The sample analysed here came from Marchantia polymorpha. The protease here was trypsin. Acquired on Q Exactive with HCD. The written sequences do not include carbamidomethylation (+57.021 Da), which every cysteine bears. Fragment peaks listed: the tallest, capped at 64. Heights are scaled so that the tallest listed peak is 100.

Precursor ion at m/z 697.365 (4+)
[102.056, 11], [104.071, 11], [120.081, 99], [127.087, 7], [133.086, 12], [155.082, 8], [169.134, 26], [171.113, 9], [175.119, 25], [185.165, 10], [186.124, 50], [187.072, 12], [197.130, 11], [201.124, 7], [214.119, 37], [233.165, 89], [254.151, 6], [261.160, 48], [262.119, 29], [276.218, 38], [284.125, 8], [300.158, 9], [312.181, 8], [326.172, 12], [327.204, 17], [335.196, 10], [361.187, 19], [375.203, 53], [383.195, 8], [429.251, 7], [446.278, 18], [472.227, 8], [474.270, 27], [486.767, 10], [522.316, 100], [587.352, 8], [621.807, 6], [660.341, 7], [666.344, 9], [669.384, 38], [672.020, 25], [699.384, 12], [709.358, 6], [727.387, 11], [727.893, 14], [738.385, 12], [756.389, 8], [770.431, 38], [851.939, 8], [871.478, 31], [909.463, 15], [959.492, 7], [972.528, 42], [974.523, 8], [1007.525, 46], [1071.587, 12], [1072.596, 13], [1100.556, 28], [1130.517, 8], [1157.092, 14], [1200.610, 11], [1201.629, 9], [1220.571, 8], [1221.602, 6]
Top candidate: IFNVLGEPVDNLGPVEVTTTFPIHR plus a sodium ion in place of a proton (+21.982 Da), site not determined - 90%
Protein: ATP synthase subunit beta, chloroplastic (atpB, P06284); Position in protein: 108-132
Peak labels:
- 522.316: y4
- 120.081: imm(F)
- 233.165: a2
- 375.203: b3
- 186.124: internal NV-28
- 261.160: b2
- 1007.525: y18^2
- 972.528: y8
- 770.431: y6
- 669.384: y5
- 214.119: internal NV
- 871.478: y7
- 262.119: internal FN
- 1100.556: y20^2
- 474.270: b4
- 169.134: internal PV-28
- 175.119: y1
- 672.020: y18^3
- 361.187: internal FNV
- 446.278: a4
- 327.204: internal NVL
- 909.463: y16^2
- 1157.092: y21^2
- 1072.596: y9 isotope
- 738.385: y13^2
- 326.172: internal EPV
- 1071.587: y9
- 187.072: internal GE
- 102.056: imm(E)
- 197.130: internal PV
- 335.196: y5^2
- 486.767: y8^2
- 171.113: internal LG
- 300.158: internal LGE
- 312.181: y2
- 383.195: internal GEPV
- 587.352: b5
- 756.389: b7-17
- 155.082: internal GP
- 284.125: internal GEP
- 127.087: internal GP-28
- 201.124: internal VT
- 254.151: internal GPV